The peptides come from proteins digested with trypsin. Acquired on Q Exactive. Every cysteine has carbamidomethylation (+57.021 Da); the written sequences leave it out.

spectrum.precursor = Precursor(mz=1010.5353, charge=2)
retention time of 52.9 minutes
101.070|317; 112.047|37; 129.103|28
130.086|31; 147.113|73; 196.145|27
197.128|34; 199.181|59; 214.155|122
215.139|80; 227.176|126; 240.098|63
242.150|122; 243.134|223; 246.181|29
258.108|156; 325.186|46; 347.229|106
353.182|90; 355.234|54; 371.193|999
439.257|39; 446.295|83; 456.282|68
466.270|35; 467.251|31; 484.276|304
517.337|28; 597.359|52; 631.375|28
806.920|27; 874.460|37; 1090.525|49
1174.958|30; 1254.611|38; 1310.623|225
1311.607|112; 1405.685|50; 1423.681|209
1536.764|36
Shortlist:
1. IEQIILGYDTENNAVTVK [0.99]
Modified residues: none; Monoisotopic mass: 2019.0524 Da; Backbone bonds with an ion: 13 of 17; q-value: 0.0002; From protein: Formate--tetrahydrofolate ligase (fhs, S6A2T9); Neutral mass: 2019.056 Da
Assignments:
y1 147.113
y2 246.181
y3 347.229
y4 446.295
y5 517.337
y6 631.375
y8 874.460
y10 1090.525
y12 1310.623
b2 243.134
b3 371.193
b4 484.276
b5 597.359
y1-H2O 129.103
y1-NH3 130.086
y13-H2O 1405.685
b3-H2O 353.182
b4-H2O 466.270
b4-NH3 467.251
a2 215.139
a4 456.282
internal-II-CO 199.181
internal-QI-CO 214.155
internal-II 227.176
internal-EQ-H2O 240.098
internal-QI 242.150
internal-EQ 258.108
internal-QII 355.234
imm Q 101.070